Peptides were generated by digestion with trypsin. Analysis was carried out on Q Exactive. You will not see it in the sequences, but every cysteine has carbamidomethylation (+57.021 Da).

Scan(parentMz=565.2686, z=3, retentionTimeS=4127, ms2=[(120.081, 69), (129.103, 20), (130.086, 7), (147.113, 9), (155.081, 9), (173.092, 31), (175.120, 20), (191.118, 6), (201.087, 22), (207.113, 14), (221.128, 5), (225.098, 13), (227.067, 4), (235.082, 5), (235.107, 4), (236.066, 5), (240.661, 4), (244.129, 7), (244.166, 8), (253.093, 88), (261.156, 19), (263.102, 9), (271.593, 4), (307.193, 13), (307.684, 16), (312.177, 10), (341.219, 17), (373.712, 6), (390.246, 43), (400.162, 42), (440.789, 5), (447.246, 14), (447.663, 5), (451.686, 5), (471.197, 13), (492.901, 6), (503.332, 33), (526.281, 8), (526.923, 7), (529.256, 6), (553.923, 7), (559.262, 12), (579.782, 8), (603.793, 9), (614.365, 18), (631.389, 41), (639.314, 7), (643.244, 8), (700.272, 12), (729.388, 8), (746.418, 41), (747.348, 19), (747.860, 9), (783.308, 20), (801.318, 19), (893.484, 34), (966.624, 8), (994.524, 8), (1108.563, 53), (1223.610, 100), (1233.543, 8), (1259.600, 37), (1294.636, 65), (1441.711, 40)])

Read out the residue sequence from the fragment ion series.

Precursor neutral mass is 1692.784 Da (m/z 565.2686, charge state 3+).

The y ions, taken from the C-terminus, build up from water plus a proton (19.018):
y1 175.120: +156.102 = R
y3 390.246: +215.126 = maybe K + S; order not shown
y4 503.332: +113.086 = L/I
y5 631.389: +128.057 = Q
y6 746.418: +115.029 = D
y7 893.484: +147.066 = F
y8 994.524: +101.040 = T
y 1108.563: +114.039 = possibly N, or G + G
y 1294.636: +186.073 = maybe W, or A + D, or E + G; order not shown
y 1441.711: +147.075 = F
Subtracting the last y ion from MH+: 252.08 = maybe D + H; order not shown

b ions in order from the N-terminus, measured from a proton (1.007):
b2 253.093: +252.086 = maybe D + H; order not shown
b3 400.162: +147.069 = F
b4 471.197: +71.035 = A
b6 643.244: +172.047 = maybe D + G; order not shown
b7 700.272: +57.028 = G
b8 801.318: +101.046 = T

From b 471.197, y 1108.563 and the neutral mass: 115.04 = possibly D
From b 643.244, y 1108.563 and the neutral mass: 57.01 = G

That gives {252.086}FA{115.04}GGTFDQL{215.126}R; these steps do not settle the rest. Leu and Ile weigh the same, so both are written L.

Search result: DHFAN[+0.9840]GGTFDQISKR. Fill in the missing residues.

DH weighs 252.086, for the gap of 252.086.
N[+0.9840] weighs 115.027, for the gap of 115.04.
SK weighs 215.127, for the gap of 215.126.
The whole peptide comes to 1692.786 Da, against 1692.784 measured.

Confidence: 0.95
Fragment assignments:
* 1223.610 = y11
* 253.093 = b2
* 120.081 = F immonium
* 1294.636 = y12
* 1108.563 = y10
* 390.246 = y3
* 400.162 = b3
* 746.418 = y6
* 631.389 = y5
* 1441.711 = y13
* 893.484 = y7
* 503.332 = y4
* 175.120 = y1
* 783.308 = b8-H2O
* 801.318 = b8
* 614.365 = y5-NH3
* 307.684 = y5-NH3++
* 447.246 = y7++
* 307.193 = y5-H2O++
* 225.098 = a2
* 471.197 = b4
* 559.262 = p-H2O+++
* 700.272 = b7
* 263.102 = FD internal
* 603.793 = y11-NH3++
* 643.244 = b6
* 994.524 = y8
* 526.281 = y9++
* 729.388 = y6-NH3
* 639.314 = y12-NH3++
* 526.923 = y14+++
* 373.712 = y6++
* 235.082 = b2-H2O
* 235.107 = FD-CO internal